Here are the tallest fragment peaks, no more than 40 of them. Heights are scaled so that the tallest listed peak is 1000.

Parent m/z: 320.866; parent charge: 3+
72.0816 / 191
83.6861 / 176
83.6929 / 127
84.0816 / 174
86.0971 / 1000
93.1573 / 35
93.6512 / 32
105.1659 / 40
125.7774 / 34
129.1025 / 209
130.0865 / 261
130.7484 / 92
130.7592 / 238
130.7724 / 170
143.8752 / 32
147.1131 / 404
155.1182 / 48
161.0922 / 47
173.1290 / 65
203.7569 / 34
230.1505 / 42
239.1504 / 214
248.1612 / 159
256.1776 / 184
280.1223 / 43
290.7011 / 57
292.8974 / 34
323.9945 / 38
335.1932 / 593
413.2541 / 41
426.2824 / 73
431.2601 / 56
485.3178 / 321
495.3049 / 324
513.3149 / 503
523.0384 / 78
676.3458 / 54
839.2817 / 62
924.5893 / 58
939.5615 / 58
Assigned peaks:
| m/z | ion |
|---|---|
| 147.1131 | y1 |
| 248.1612 | y2 |
| 335.1932 | y3 |
| 431.2601 | y8++ |
| 256.1776 | b2 |
| 426.2824 | b4 |
| 513.3149 | b5 |
| 129.1025 | y1-H2O |
| 130.0865 | y1-NH3 |
| 230.1505 | y2-H2O |
| 239.1504 | b2-NH3 |
| 495.3049 | b5-H2O |
| 485.3178 | a5 |
| 72.0816 | Imm-V |
| 84.0816 | Imm-K-NH3 |
| 86.0971 | Imm-L/I |
Leading candidate: VRLGSLSTK, 0.99
Modified residues: none
Elemental formula: C41H77N13O13
Intensity explained: 74%
Bond coverage: 7 of 8
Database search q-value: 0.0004
Protein match: Perilipin-2 (PLIN2, Q99541)
Residues: 218-226
Species: Homo sapiens

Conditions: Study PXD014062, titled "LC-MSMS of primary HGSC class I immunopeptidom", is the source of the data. Source species: Homo sapiens. Sample conditions: material: ovarian tumor tissue; clinical group: high-grade serous ovarian carcinoma; extract: MHC class I immunoprecipitated peptides (W6/32). A protease was not used on the sample before the peptides were measured. Measured on Q Exactive HF.